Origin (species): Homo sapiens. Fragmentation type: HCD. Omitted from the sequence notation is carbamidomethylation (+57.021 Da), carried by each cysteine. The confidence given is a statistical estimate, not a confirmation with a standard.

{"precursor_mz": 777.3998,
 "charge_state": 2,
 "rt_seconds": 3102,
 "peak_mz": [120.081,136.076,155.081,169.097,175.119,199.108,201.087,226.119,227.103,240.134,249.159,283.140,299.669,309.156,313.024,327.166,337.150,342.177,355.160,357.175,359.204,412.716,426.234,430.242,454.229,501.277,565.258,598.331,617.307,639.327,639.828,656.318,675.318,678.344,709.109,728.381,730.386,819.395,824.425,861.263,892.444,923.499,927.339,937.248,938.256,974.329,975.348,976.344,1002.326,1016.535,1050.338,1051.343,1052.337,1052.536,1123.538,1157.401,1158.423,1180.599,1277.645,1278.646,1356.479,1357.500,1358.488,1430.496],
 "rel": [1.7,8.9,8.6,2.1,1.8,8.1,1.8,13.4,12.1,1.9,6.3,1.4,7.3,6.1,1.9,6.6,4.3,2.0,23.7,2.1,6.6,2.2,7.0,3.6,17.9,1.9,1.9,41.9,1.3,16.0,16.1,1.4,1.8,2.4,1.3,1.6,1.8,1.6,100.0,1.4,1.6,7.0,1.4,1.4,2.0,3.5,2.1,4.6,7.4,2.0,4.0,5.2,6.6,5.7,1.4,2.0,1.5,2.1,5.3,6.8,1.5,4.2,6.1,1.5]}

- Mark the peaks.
  y1 +R 175.119, y3 +PS 359.204, y4 +A 430.242, y5 +A 501.277, y6 +P 598.331, y8 +PE 824.425, y8^2 412.716, y9 +V 923.499, y10 +E 1052.536, y12 +GA 1180.599, y13 +P 1277.645, y13^2 639.327, y3-NH3 342.177, a2 249.159, PG internal 155.081, PA internal 169.097, PE-CO internal 199.108, AE internal 201.087, PGA internal 226.119, PE internal 227.103, PAA internal 240.134, AAPS internal 327.166, PGAE internal 355.160, GAEV internal 357.175, PGAEV internal 454.229, immonium Y 136.076, y13^2 isotope 639.828, y13 isotope 1278.646

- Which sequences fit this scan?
  * YLPGAEVPEPAAPSR	99%

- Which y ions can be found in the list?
  y1, y3, y4, y5, y6, y8, y9, y10, y12 and y13.

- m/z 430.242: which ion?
  m/z 430.242 is identified as y4, representing the last 4 residues (APSR), charge 1+.

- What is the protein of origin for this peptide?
  Transcription factor SOX-2 (SOX2, P48431), residues 277 to 291.